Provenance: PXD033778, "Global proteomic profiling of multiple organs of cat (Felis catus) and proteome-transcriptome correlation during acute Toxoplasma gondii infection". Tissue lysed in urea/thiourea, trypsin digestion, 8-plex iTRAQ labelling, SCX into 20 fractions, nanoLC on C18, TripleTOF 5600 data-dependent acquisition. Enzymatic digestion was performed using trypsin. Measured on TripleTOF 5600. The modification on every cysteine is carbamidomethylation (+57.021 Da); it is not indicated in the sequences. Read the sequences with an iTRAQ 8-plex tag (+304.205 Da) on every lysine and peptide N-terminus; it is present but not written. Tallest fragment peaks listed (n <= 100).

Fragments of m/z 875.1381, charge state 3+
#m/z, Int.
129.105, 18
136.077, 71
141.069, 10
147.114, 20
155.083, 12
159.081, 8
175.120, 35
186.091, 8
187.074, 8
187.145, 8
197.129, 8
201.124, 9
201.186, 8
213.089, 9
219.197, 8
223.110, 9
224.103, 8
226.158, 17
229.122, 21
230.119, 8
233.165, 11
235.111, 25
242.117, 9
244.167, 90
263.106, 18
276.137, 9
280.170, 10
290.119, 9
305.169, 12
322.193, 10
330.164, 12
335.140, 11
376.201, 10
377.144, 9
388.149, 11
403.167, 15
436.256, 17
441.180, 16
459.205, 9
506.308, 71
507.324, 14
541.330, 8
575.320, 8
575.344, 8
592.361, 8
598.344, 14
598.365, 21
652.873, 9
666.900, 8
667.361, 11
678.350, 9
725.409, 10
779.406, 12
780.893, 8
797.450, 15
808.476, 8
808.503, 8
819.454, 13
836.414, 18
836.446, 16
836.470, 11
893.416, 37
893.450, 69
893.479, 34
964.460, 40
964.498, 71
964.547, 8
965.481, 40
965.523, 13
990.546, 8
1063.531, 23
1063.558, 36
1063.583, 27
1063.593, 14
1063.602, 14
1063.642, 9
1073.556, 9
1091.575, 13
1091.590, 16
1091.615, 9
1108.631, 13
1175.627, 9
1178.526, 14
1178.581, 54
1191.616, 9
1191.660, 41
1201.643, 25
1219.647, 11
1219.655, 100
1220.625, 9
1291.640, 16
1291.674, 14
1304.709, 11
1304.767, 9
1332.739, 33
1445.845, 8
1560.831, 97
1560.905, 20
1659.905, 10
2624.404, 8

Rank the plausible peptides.
MRPFPGTQLLDVAGGTGDIAFR 99%

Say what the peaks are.
175.120: y1 | 322.193: y2 | 506.308: y4 | 678.350: y6 | 779.406: y7 | 836.414: y8 | 893.450: y9 | 964.498: y10 | 1063.558: y11 | 1178.581: y12 | 1291.674: y13 | 436.256: b1 | 592.361: b2 | 836.470: b4 | 990.546: b6 | 1091.590: b7 | 1219.655: b8 | 1332.739: b9 | 1445.845: b10 | 1560.831: b11 | 1659.905: b12 | 376.201: y3-NH3 | 575.320: b2-NH3 | 819.454: b4-NH3 | 1201.643: b8-H2O | 808.476: a4 | 1063.602: a7 | 1191.660: a8

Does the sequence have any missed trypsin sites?
Missed sites: 0.

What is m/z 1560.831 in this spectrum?
m/z 1560.831 is identified as b11, representing the first 11 residues (MRPFPGTQLLD), charge 1+.

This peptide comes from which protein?
2-methoxy-6-polyprenyl-1,4-benzoquinol methylase, mitochondrial (COQ5, A0ABI8A2C8), residues 117 to 138.

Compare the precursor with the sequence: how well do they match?
The theoretical value, m/z 875.1371, yields a relative error of +1.1 ppm.